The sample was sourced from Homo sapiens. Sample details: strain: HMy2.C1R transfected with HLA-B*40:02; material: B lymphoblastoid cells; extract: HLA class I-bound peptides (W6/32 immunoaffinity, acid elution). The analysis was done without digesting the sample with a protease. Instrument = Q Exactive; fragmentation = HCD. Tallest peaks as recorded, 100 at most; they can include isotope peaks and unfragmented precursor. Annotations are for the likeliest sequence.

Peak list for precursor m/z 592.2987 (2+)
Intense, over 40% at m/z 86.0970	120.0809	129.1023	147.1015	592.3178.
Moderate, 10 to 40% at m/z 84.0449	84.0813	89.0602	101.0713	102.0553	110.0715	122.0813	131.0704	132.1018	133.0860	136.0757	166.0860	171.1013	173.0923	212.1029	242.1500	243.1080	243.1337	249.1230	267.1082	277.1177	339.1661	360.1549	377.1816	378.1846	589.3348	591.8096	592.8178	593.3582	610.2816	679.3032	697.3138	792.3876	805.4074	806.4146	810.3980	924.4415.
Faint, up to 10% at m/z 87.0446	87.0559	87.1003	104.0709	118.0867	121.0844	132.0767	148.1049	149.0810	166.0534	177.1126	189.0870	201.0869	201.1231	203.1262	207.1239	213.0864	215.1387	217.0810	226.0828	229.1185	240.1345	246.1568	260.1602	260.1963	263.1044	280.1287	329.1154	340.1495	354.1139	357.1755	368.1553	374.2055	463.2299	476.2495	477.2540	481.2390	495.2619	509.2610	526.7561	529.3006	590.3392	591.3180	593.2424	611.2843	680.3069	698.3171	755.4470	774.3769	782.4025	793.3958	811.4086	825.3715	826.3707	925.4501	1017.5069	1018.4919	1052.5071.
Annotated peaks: y1 (132.1018); y2 (260.1602); y3 (374.2055); b2 (267.1082); b3 (368.1553); b4 (481.2390); b5 (610.2816); b6 (697.3138); b7 (810.3980); b8 (924.4415); b9 (1052.5071); b9^2+ (526.7561); y2-H2O (242.1500); y2-NH3 (243.1337); y3-NH3 (357.1755); b4-H2O (463.2299); b6-H2O (679.3032); b7-H2O (792.3876); a7 (782.4025); imm. E-H2O (84.0449); imm. L/I (86.0970); imm. N (87.0559); imm. Q (101.0713); imm. E (102.0553); imm. H (110.0715); imm. L/I isotope (87.1003); b5 isotope (611.2843); b6-H2O isotope (680.3069); b6 isotope (698.3171); b7-H2O isotope (793.3958); b7 isotope (811.4086); b8 isotope (925.4501)
Assignment: HETIESINQL (confidence 0.90)
Molecular formula: C50H82N14O19
Theoretical neutral mass: 1182.5881 Da
Bond coverage: 8 of 9
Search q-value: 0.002
Measured neutral mass: 1182.583 Da